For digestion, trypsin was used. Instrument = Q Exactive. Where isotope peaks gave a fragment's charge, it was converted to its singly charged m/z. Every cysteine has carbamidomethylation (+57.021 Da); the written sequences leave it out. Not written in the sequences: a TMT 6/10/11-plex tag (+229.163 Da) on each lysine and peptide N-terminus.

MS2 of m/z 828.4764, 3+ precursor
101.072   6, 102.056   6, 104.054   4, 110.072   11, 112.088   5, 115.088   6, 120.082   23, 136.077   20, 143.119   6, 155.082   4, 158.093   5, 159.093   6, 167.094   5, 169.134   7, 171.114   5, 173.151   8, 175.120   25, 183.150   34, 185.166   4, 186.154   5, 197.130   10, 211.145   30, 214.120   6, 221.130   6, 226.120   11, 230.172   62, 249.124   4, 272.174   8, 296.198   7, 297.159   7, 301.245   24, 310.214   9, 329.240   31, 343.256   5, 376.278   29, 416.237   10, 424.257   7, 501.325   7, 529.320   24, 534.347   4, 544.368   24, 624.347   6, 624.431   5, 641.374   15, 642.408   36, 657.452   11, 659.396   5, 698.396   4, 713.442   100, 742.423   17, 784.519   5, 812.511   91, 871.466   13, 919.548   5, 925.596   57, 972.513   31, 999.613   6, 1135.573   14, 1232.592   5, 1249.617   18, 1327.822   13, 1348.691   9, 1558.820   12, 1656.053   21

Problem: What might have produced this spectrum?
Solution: {"GEIIAVLPIVNYTETPQAGLR": 0.99}

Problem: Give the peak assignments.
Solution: y1+ = 175.120; y6+ = 641.374; y7+ = 742.423; y8+ = 871.466; y9+ = 972.513; y10+ = 1135.573; y11+ = 1249.617; y12+ = 1348.691; y14+ = 1558.820; b2+ = 416.237; b3+ = 529.320; b4+ = 642.408; b5+ = 713.442; b6+ = 812.511; b7+ = 925.596; y1-NH3+ = 158.093; y6-NH3+ = 624.347; y11-NH3+ = 1232.592; a3+ = 501.325; a6+ = 784.519; AV-CO internal = 143.119; AV internal = 171.114; LP-CO internal = 183.150; LP internal = 211.145; VN internal = 214.120; PQ internal = 226.120; PQA internal = 297.159; VLP internal = 310.214; PIVN internal = 424.257; immonium Q = 101.072; immonium E = 102.056; immonium R-NH3 = 112.088; immonium Y = 136.077; intact tag = 230.172

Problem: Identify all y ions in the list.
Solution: y1, y6, y7, y8, y9, y10, y11, y12 and y14.

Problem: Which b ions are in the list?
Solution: b2, b3, b4, b5, b6 and b7.

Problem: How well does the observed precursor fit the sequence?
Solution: Theory gives m/z 828.4739; the error is then +3.0 ppm.